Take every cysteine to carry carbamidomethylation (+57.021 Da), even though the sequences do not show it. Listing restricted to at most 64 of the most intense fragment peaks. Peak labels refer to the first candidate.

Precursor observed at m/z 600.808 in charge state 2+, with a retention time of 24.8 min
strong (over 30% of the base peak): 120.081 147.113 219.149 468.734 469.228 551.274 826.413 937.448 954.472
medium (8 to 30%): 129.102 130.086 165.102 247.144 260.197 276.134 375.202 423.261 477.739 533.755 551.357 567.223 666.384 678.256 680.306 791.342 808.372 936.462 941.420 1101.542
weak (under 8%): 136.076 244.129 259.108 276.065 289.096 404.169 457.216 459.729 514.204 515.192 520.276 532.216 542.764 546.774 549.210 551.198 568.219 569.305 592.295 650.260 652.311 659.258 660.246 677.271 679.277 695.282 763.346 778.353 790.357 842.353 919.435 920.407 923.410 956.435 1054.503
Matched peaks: 120.081 -> F immonium, 129.102 -> y1-H2O+, 130.086 -> y1-NH3+, 136.076 -> Y immonium, 147.113 -> y1+, 219.149 -> a2+, 244.129 -> int(DK), 247.144 -> b2+, 260.197 -> y2+, 276.065 -> int(CD), 276.134 -> int(FQ), 289.096 -> int(QC), 375.202 -> b3+, 423.261 -> y3+, 468.734 -> y7-H2O++, 469.228 -> y7-NH3++, 477.739 -> y7++, 520.276 -> int(DKYL), 532.216 -> int(QCDK), 542.764 -> y8-NH3++, 551.274 -> y8++, 551.357 -> y4+, 567.223 -> int(CDKY), 592.295 -> p-NH3++, 650.260 -> b5+, 666.384 -> y5+, 778.353 -> b6+, 826.413 -> y6+, 923.410 -> b7-H2O+, 936.462 -> y7-H2O+, 937.448 -> y7-NH3+, 941.420 -> b7+, 954.472 -> y7+, 1054.503 -> b8+, 1101.542 -> y8+
Interpretation: VFQCDKYLK (firm, 99%)
Backbone bonds with an ion: 8 of 8

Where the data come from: Experimental condition: run type: standard. The method of fragmentation was HCD. Origin: chemical peptide synthesis.